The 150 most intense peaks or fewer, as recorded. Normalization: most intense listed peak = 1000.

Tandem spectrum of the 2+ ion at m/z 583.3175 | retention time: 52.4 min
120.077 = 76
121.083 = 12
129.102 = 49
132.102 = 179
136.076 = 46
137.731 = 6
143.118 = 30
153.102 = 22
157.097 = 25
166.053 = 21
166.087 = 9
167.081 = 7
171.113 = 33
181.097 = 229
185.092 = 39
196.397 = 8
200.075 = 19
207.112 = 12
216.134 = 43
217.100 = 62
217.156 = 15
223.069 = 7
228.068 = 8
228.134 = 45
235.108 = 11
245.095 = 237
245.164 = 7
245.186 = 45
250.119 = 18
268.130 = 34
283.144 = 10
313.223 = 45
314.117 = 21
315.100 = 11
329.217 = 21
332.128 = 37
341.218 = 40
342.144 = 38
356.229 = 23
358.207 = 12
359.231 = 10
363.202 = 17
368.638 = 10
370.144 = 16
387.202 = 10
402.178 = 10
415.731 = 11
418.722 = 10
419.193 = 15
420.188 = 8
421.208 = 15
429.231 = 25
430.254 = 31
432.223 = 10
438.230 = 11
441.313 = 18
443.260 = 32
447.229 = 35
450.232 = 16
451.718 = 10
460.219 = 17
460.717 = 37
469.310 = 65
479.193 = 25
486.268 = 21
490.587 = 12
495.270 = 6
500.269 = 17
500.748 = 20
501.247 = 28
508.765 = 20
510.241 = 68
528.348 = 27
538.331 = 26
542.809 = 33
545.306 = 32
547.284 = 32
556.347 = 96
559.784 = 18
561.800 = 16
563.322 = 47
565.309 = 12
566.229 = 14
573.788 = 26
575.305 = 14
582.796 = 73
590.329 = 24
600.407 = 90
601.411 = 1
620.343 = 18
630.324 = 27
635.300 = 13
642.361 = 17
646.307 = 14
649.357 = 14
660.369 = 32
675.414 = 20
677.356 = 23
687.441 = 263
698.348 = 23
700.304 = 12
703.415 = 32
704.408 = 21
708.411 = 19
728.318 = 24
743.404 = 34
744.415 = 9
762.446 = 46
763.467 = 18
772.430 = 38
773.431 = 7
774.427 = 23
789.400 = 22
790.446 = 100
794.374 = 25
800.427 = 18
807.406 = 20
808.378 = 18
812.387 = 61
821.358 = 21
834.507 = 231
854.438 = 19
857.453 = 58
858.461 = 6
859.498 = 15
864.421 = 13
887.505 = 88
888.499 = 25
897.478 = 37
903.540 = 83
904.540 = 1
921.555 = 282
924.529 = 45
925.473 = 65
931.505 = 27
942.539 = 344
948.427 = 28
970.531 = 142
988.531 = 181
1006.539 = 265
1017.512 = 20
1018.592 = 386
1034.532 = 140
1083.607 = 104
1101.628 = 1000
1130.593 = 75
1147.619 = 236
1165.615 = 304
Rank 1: M(+15.99)PSFSKIGGIL, 0.99
Chemical formula: C53H88N12O15S
Precursor error: -0.7 ppm
Bond coverage: 9 of 10
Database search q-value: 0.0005
Protein's organism: Homo sapiens
Fragment matches: 132.10 = y1; 181.10 = b2-CH4SO; 217.10 = a2; 228.13 = int IGG; 245.10 = b2; 245.19 = y2; 268.13 = b3-CH4SO; 314.12 = b3-H2O; 329.22 = int SKI; 332.13 = b3; 341.22 = y4-H2O; 356.23 = int KIGG; 359.23 = y4; 363.20 = int FSK; 419.19 = int PSFS; 450.23 = int SFSK; 479.19 = b4; 508.77 = b10-H2O++; 547.28 = int PSFSK; 566.23 = b5; 600.41 = y6; 601.41 = y6 13C; 630.32 = b6-CH4SO; 660.37 = int PSFSKI; 687.44 = y7; 743.40 = b7-CH4SO; 789.40 = b7-H2O; 800.43 = b8-CH4SO; 807.41 = b7; 834.51 = y8; 857.45 = b9-CH4SO; 858.46 = b9-CH4SO 13C; 864.42 = b8; 970.53 = b10-CH4SO; 1006.54 = a10; 1017.51 = b10-NH3; 1018.59 = y10; 1034.53 = b10

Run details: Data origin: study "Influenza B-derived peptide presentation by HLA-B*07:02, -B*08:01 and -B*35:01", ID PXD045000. Taxonomy: Homo sapiens. No digest: the peptides were measured without adding a protease. Data acquired on Q Exactive.